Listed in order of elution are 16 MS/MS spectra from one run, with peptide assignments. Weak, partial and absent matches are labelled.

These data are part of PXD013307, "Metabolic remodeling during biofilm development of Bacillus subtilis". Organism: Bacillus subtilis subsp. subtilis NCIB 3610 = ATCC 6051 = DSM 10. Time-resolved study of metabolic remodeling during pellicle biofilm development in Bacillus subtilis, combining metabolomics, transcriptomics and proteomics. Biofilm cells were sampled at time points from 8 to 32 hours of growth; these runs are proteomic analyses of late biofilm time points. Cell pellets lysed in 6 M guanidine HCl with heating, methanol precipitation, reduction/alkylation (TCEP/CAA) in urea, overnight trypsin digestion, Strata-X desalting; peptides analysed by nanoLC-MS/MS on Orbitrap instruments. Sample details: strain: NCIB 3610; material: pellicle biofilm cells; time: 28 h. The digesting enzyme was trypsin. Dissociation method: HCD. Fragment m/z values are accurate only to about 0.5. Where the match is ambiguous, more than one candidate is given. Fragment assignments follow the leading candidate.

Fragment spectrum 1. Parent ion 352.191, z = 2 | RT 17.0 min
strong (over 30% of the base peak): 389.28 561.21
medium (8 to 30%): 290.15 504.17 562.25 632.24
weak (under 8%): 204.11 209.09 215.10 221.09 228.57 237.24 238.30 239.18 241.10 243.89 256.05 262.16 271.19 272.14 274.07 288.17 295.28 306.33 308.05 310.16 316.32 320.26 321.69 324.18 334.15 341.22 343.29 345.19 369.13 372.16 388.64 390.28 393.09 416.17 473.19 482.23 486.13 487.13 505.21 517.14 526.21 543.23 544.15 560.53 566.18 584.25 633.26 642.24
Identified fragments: 271.19 y2-NH3 | 288.17 y2 | 372.16 y3-NH3 | 389.28 y3 | 390.28 y3 13C | 416.17 b5 | 504.17 y4 | 505.21 y4 13C | 543.23 y5-H2O | 561.21 y5 | 562.25 y5 13C | 632.24 y6 | 633.26 y6 13C
Proposed peptides:
#1 AAGDTLR: probable

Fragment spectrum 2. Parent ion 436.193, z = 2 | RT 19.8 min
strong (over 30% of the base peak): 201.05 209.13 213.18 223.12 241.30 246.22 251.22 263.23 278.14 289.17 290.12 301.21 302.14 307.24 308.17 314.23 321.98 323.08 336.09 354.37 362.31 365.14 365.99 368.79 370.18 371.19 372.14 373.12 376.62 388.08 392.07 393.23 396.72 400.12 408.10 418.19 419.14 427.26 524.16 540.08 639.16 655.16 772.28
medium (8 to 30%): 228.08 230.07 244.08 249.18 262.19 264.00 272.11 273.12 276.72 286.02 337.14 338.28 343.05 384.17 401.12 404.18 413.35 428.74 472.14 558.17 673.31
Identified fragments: none made
Proposed peptides: unassigned

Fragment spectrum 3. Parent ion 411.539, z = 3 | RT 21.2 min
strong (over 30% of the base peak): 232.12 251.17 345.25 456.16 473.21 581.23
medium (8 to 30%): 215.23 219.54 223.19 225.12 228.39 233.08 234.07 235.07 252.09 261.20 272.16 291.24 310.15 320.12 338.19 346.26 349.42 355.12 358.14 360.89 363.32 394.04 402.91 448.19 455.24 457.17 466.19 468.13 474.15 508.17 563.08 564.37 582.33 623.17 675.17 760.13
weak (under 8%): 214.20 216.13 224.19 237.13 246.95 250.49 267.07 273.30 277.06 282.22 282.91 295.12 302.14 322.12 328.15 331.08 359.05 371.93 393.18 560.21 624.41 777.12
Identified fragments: none made
Proposed peptides: unassigned

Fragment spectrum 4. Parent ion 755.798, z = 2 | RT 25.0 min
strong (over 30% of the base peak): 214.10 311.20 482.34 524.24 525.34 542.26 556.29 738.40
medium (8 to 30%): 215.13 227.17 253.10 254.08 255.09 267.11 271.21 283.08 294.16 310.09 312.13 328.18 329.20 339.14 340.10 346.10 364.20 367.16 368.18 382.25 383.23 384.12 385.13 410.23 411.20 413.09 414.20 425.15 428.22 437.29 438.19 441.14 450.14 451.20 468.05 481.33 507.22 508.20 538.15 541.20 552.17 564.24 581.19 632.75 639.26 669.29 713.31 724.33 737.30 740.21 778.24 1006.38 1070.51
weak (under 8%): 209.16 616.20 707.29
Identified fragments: 209.16 y2-H2O | 227.17 y2 | 413.09 a4 | 441.14 b4 | 538.15 b5-H2O | 556.29 b5 | 616.20 y5-H2O | 632.75 y11^2 | 669.29 b6 | 740.21 b7 | 1006.38 b9 | 1070.51 y9
Proposed peptides:
#1 MDGHDIAHEMM(ox)AH: possible
#2 MDGHDIAHEM(ox)MAH: possible
Localization is not certain.

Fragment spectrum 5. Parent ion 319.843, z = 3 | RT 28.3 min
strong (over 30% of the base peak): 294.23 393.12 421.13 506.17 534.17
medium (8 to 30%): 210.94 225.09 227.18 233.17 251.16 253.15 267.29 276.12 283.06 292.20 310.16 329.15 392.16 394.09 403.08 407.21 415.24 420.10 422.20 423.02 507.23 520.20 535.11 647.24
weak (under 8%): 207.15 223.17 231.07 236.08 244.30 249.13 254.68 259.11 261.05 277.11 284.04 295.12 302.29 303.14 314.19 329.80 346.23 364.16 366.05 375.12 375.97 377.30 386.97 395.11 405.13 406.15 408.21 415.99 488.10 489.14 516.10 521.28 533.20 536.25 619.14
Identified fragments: 267.29 b5-H2O^2 | 276.12 b5^2 or y2-H2O | 283.06 b3-H2O | 294.23 y2 | 329.15 y5^2 | 407.21 y3 | 408.21 y3 13C | 415.24 y7^2 | 520.20 y4 | 521.28 y4 13C
Proposed peptides:
#1 QGDHLLFK: confident

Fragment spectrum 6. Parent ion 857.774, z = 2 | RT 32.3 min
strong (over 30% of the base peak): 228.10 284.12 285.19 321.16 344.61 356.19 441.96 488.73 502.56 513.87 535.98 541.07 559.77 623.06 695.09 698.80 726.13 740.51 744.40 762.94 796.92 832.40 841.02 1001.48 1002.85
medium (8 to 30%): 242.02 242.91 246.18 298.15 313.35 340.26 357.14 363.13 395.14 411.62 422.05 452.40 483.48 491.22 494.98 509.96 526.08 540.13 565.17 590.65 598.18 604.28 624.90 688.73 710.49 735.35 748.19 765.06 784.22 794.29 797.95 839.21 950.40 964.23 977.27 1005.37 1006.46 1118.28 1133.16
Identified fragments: none made
Proposed peptides: not identified

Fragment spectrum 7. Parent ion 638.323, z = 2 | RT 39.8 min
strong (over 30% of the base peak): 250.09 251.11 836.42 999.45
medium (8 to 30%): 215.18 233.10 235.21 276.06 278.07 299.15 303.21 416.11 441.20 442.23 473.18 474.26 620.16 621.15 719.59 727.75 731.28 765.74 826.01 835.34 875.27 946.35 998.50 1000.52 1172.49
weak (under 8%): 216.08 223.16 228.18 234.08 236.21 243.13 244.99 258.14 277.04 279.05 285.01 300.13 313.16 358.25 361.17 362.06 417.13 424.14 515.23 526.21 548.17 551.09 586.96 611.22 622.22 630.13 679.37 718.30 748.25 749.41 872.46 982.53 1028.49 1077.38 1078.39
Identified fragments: 228.18 y2-H2O | 250.09 a2 | 278.07 b2 | 303.21 y3 | 416.11 y4 | 424.14 b3-NH3 | 441.20 b3 | 473.18 y5 | 620.16 y6 | 731.28 y7-NH3 | 748.25 y7 | 835.34 y8 | 998.50 y9
Proposed peptides:
#1 NYYSQFGLGVK: confident

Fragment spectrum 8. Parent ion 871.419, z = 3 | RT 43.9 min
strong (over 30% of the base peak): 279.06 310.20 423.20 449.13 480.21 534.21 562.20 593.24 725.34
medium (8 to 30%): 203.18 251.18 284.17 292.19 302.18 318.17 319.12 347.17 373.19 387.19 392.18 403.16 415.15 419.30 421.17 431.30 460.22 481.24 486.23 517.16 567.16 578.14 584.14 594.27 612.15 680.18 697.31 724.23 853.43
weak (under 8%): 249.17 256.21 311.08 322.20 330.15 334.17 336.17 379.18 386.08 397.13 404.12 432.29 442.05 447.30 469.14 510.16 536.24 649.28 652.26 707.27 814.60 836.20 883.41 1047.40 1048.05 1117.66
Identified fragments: none made
Proposed peptides: no confident match

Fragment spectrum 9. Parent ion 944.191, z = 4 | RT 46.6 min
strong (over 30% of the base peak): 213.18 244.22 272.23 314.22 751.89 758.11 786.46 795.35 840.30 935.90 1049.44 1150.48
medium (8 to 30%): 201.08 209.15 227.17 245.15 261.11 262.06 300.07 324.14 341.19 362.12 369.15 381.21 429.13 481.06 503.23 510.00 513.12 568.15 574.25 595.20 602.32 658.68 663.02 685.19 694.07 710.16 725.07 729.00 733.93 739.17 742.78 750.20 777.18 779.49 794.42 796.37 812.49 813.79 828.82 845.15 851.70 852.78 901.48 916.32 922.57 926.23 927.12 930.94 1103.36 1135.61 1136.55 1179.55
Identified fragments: 227.17 y2-NH3 | 244.22 y2 | 314.22 b3 | 381.21 y3 | 429.13 b4 | 901.48 b8-NH3 | 1049.44 b17^2 | 1135.61 y19^2 | 1150.48 b19^2
Proposed peptides:
#1 IAEDQPYTFLYYPNNHMAMPENLEGYKYHPK: likely

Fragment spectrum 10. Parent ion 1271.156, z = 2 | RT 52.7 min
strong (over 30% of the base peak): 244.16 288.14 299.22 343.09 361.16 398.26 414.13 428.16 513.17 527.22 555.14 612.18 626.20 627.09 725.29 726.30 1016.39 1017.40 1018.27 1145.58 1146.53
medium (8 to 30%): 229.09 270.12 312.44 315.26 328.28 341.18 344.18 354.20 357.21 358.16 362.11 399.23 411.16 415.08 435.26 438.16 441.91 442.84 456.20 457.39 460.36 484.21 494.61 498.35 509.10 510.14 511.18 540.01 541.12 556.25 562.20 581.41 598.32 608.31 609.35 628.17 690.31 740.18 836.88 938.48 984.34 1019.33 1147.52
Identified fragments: none made
Proposed peptides: no reliable match

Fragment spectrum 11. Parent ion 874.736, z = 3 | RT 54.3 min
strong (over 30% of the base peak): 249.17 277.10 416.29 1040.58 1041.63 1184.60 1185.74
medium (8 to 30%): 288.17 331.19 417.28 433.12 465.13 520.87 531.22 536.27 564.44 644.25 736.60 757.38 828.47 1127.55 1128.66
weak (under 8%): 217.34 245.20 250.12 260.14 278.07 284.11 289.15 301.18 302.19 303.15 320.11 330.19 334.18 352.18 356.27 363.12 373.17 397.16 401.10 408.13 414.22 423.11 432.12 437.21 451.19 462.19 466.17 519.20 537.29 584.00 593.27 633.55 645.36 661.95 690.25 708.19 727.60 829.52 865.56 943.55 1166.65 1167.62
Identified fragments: none made
Proposed peptides: unassigned

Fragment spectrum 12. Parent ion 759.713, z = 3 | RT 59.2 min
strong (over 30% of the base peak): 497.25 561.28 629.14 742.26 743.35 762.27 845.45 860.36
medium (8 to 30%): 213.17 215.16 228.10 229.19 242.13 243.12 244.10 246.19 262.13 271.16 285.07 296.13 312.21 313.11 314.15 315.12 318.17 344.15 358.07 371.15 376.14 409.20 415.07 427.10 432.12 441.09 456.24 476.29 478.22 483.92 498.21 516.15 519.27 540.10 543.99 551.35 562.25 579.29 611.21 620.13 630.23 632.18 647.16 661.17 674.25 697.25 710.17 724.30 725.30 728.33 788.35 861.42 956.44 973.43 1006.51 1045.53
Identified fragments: 318.17 b3 | 415.07 b4 | 516.15 b5 | 561.28 y5 | 562.25 y5 13C | 611.21 b6-H2O | 629.14 b6 | 630.23 b6 13C | 674.25 y6 or b12^2 | 728.33 b7 | 743.35 y7-H2O | 860.36 y8 | 861.42 y8 13C | 1045.53 y10
Proposed peptides:
#1 MADPTIVEEVM(ox)NAVSIPVM(ox)AK: probable

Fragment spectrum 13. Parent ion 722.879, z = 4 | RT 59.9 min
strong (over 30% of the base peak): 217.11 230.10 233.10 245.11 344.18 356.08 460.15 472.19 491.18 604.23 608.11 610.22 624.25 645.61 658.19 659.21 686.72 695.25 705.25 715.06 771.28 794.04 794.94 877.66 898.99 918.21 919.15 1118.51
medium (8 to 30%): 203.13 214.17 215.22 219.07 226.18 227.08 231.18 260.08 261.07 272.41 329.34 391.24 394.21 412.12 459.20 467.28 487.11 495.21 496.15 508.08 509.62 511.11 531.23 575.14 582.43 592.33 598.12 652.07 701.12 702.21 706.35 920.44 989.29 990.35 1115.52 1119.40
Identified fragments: 260.08 b2 | 472.19 y3 | 487.11 b4-NH3 | 495.21 y8^2 | 652.07 b11^2 | 658.19 y5 | 659.21 y5 13C | 771.28 y6 | 794.04 y13^2 | 898.99 y15^2 | 918.21 y7 | 989.29 y8 | 1118.51 y9 | 1119.40 y9 13C
Proposed peptides:
#1 MKPFVFITKPIPEEIEAFIGEHC(cam)R: probable

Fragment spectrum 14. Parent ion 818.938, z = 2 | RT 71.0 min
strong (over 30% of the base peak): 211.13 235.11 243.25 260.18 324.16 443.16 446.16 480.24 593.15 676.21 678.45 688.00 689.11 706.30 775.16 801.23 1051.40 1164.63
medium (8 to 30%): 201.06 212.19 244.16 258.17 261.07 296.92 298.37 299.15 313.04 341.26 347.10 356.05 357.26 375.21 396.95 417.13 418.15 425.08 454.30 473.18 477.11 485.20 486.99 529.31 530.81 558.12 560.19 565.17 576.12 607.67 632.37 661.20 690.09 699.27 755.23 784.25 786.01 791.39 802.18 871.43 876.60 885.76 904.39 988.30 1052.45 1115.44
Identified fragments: 235.11 a2 | 260.18 y2 | 375.21 y3 | 473.18 b4 | 676.21 y5 | 688.00 y11^2 | 775.16 y6 | 904.39 y7 | 1051.40 y8 | 1052.45 y8 13C | 1164.63 y9
Proposed peptides:
#1 YVPLLFEVWDDIK: probable

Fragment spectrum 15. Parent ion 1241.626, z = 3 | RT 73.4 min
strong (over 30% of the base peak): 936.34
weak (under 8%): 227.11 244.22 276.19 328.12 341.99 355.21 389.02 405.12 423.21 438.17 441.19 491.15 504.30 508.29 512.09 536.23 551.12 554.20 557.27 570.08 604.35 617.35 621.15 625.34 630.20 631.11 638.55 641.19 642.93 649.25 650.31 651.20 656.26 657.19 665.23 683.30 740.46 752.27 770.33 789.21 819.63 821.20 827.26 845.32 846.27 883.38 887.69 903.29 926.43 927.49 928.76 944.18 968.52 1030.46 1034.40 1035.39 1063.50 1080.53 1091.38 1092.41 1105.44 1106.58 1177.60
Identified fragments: 276.19 b3 | 504.30 y4 | 508.29 a5 | 536.23 b5 | 617.35 y5 | 649.25 b6 | 650.31 b6 13C | 936.34 y17^2 | 1034.40 y9 | 1035.39 y9 13C | 1105.44 y10 | 1106.58 y10 13C
Proposed peptides:
#1 GFAFLLPEDTSLSDVFIPPNELNTAMNGDIVMVR: probable

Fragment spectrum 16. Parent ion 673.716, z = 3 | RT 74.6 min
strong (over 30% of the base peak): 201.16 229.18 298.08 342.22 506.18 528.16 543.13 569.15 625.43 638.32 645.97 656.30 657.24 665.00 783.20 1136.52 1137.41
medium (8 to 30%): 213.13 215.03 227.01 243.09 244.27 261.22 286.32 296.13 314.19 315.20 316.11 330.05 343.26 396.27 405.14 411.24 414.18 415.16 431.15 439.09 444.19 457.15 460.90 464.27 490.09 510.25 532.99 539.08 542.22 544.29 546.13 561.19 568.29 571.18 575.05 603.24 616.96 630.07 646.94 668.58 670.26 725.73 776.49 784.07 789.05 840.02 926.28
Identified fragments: 201.16 a2 | 229.18 b2 | 314.19 a3 | 342.22 b3 | 490.09 y4 | 569.15 y9^2 | 603.24 y5 | 625.43 y10^2 | 725.73 y12^2 | 783.20 y13^2 | 926.28 y7 | 1136.52 y9
Proposed peptides:
#1 LDLLDTVLPLHWILSDR: likely